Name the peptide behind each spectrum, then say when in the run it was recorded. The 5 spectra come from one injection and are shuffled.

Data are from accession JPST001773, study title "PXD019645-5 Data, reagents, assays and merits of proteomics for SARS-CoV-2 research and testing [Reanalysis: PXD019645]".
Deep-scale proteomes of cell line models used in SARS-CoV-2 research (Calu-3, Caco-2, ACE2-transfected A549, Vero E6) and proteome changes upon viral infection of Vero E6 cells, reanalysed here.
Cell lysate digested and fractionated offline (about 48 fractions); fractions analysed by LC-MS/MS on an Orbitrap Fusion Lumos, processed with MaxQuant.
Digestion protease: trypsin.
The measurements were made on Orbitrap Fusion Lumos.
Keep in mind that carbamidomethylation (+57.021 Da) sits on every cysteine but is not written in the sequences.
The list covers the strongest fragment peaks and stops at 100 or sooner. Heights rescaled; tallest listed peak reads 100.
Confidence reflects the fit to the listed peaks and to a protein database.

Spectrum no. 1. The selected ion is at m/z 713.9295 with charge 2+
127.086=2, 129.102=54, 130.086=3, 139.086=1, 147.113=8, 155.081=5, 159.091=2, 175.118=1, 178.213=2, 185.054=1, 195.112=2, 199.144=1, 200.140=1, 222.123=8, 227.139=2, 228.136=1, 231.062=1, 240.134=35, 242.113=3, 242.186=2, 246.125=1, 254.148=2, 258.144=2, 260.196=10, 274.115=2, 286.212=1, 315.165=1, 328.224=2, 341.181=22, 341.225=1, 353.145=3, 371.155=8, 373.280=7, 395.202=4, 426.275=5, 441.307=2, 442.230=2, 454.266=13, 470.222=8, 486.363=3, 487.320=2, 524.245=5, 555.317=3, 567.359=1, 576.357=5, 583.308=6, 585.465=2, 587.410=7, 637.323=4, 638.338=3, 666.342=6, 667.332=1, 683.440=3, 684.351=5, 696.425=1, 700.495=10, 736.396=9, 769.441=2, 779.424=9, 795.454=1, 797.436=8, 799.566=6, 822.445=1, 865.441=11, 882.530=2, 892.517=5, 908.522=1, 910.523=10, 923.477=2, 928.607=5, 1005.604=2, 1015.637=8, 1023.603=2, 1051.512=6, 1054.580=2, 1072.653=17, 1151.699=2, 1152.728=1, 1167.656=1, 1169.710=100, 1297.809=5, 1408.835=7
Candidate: EKPGSEVLTLLLK (prob. 99%)
Explained peaks: 147.11 (y1), 260.20 (y2), 373.28 (y3), 486.36 (y4), 587.41 (y5), 700.50 (y6), 799.57 (y7), 928.61 (y8), 1015.64 (y9), 1072.65 (y10), 1169.71 (y11), 1297.81 (y12), 258.14 (b2), 1054.58 (b10), 1167.66 (b11), 129.10 (y1-H2O), 130.09 (y1-NH3), 242.19 (y2-H2O), 1151.70 (y11-H2O), 576.36 (y11-H2O++), 240.13 (b2-H2O), 923.48 (b9-H2O), 127.09 (int(PG-CO)), 155.08 (int(PG)), 242.11 (int(PGS)), 328.22 (int(LTL)), 371.16 (int(PGSE)), 441.31 (int(LTLL)), 470.22 (int(PGSEV)), 583.31 (int(PGSEVL))
RT (min): 12.8

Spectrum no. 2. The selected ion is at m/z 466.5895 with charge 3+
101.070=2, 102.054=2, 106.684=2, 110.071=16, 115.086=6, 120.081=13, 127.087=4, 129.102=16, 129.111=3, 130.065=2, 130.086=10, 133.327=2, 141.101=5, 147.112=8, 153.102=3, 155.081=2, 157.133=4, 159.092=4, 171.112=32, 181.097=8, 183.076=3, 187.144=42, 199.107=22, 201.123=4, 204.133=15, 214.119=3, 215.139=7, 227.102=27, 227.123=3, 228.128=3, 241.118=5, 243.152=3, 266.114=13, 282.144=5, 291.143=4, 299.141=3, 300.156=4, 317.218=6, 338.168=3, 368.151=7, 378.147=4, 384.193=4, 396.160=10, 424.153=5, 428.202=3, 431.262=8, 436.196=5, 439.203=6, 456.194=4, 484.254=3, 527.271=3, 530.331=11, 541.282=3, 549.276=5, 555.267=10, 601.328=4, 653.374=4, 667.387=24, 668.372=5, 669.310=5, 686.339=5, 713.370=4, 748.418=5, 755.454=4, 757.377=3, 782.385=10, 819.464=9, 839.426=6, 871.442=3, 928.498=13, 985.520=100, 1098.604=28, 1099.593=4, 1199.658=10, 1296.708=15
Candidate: TPTLGGGFHVNLGK (prob. 99%)
Explained peaks: 147.11 (y1), 204.13 (y2), 317.22 (y3), 431.26 (y4), 530.33 (y5), 667.39 (y6), 928.50 (y9), 985.52 (y10), 1098.60 (y11), 1199.66 (y12), 1296.71 (y13), 199.11 (b2), 300.16 (b3), 484.25 (b10++), 541.28 (b11++), 129.10 (y1-H2O), 130.09 (y1-NH3), 181.10 (b2-H2O), 282.14 (b3-H2O), 713.37 (b8-H2O), 171.11 (a2), 187.14 (int(TL-CO)), 214.12 (int(VN)), 215.14 (int(TL)), 110.07 (H immonium), 120.08 (F immonium)
RT (min): 9.4

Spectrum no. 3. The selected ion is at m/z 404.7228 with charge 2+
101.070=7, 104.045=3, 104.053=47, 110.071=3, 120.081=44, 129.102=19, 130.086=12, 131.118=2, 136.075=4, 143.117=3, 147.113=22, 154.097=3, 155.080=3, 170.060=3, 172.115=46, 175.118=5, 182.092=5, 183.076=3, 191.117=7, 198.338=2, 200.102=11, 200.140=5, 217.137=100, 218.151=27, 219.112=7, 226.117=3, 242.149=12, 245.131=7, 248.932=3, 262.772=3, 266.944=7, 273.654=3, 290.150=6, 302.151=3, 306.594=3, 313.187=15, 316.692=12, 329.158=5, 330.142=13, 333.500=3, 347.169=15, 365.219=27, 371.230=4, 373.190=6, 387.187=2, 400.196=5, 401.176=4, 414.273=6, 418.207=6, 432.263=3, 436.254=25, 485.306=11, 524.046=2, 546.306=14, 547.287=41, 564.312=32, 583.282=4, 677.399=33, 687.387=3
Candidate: MLQAFAK (prob. 99%)
Explained peaks: 147.11 (y1), 218.15 (y2), 365.22 (y3), 436.25 (y4), 564.31 (y5), 677.40 (y6), 245.13 (b2), 373.19 (b3), 129.10 (y1-H2O), 130.09 (y1-NH3), 200.14 (y2-H2O), 547.29 (y5-NH3), 217.14 (a2), 191.12 (int(AF-CO)), 200.10 (int(QA)), 219.11 (int(AF)), 242.15 (int(LQ)), 290.15 (int(AFA)), 313.19 (int(LQA)), 347.17 (int(QAF)), 418.21 (int(QAFA)), 101.07 (Q immonium), 104.05 (M immonium), 120.08 (F immonium)
RT (min): 7.0

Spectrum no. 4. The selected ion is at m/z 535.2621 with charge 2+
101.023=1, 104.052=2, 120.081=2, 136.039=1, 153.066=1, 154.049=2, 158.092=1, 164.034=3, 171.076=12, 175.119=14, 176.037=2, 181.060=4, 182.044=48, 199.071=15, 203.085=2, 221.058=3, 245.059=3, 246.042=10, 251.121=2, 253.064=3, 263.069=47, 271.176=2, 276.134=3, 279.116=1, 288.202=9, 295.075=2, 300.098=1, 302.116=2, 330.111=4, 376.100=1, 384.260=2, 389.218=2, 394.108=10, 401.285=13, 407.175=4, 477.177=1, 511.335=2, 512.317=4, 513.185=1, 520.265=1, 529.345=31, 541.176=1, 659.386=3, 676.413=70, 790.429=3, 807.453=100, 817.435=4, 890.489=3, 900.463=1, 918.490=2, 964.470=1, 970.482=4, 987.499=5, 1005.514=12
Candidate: DM[+15.9949]MFQLLR (prob. 99%)
Explained peaks: 175.12 (y1), 288.20 (y2), 401.29 (y3), 529.35 (y4), 676.41 (y5), 807.45 (y6), 263.07 (b2), 394.11 (b3), 541.18 (b4), 158.09 (y1-NH3), 271.18 (y2-NH3), 384.26 (y3-NH3), 511.34 (y4-H2O), 512.32 (y4-NH3), 659.39 (y5-NH3), 790.43 (y6-NH3), 890.49 (y7-CH4SO), 199.07 (b2-CH4SO), 245.06 (b2-H2O), 330.11 (b3-CH4SO), 376.10 (b3-H2O), 477.18 (b4-CH4SO), 513.19 (a4), 251.12 (int(MF-CO)), 276.13 (int(FQ)), 279.12 (int(MF)), 389.22 (int(FQL)), 407.18 (int(MFQ)), 104.05 (M immonium), 120.08 (F immonium)
RT (min): 13.0

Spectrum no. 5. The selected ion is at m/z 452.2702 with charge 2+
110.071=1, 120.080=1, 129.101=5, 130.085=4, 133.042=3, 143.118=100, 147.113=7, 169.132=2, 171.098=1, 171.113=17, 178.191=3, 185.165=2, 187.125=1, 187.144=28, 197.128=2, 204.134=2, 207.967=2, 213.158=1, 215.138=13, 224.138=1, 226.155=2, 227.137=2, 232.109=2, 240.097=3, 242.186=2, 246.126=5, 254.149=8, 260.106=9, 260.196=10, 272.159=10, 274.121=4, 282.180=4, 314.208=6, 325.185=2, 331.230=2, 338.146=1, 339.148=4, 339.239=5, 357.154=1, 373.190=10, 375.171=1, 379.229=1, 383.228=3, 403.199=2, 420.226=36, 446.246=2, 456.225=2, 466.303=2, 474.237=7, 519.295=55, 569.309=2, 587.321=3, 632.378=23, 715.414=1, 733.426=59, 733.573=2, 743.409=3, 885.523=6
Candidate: GITLVCLK (prob. 99%)
Explained peaks: 147.11 (y1), 260.20 (y2), 420.23 (y3), 519.30 (y4), 632.38 (y5), 733.43 (y6), 171.11 (b2), 272.16 (b3), 129.10 (y1-H2O), 130.09 (y1-NH3), 242.19 (y2-H2O), 403.20 (y3-NH3), 715.41 (y6-H2O), 254.15 (b3-H2O), 466.30 (b5-H2O), 143.12 (a2), 185.17 (int(LV-CO)), 187.14 (int(IT-CO)), 197.13 (int(IT-H2O)), 213.16 (int(LV)), 215.14 (int(IT)), 232.11 (int(VC-CO)), 246.13 (int(CL-CO)), 260.11 (int(VC)), 274.12 (int(CL)), 314.21 (int(TLV)), 373.19 (int(LVC)), 474.24 (int(TLVC)), 133.04 (C(cam) immonium)
RT (min): 10.3